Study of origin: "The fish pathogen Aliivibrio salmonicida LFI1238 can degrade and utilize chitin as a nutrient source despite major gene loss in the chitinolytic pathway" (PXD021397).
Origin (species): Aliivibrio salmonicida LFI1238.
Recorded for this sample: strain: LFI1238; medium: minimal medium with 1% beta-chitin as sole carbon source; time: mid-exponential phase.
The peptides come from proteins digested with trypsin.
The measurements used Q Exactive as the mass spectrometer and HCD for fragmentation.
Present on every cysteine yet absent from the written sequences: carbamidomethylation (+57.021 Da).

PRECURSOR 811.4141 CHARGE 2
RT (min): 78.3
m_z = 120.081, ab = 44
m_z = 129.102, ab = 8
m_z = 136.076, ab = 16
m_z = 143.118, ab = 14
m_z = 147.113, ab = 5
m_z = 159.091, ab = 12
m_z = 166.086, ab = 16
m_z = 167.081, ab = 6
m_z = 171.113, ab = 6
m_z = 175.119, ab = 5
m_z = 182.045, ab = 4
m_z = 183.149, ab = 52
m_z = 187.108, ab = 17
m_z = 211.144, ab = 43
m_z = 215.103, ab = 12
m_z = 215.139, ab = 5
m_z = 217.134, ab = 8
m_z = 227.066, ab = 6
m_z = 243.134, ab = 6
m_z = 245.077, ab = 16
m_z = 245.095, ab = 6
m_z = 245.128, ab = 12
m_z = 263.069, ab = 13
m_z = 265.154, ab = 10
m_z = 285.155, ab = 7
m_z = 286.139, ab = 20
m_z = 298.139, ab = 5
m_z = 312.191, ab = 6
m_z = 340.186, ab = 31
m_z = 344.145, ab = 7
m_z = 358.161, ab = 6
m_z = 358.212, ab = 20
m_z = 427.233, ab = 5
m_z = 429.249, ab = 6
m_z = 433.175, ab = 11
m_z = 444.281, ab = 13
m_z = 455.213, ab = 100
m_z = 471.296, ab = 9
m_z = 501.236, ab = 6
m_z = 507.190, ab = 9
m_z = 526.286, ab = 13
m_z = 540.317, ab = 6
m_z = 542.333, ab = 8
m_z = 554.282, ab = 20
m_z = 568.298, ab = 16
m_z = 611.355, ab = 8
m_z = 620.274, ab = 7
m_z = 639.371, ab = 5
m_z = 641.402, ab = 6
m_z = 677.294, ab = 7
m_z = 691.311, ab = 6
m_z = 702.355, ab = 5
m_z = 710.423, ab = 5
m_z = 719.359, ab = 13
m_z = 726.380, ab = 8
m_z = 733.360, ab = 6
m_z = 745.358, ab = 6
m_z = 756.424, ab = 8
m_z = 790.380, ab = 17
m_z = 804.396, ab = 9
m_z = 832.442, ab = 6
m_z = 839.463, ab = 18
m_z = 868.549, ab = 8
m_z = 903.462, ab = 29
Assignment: AVDM[Oxidation]PFLLPIEDVF
P(correct): 0.99
Share of listed intensity explained: 50%
Backbone bonds with an ion: 8 of 13
Species: Aliivibrio salmonicida
Observed mass: 1620.814 Da
Cleavage: one end was not made by the enzyme
Stretches of unproven order: A1-V2, P5-F6, P9-D12
Assignments: int. PIED (455.21); Imm-F (120.08); int. PIE (340.19); b8 (903.46); int. PFL (358.21); int. PIEDV (554.28); b3 (286.14); b8-CH4SO (839.46); b7 (790.38); y1 (166.09); a2 (143.12); y6 (719.36); b4 (433.18); y2 (265.15); int. PFLL (471.30); int. DM[Oxidation]PF (507.19); b7-CH4SO (726.38); int. EDV (344.15); b6 (677.29); int. IED (358.16); y7 (832.44); b2 (171.11)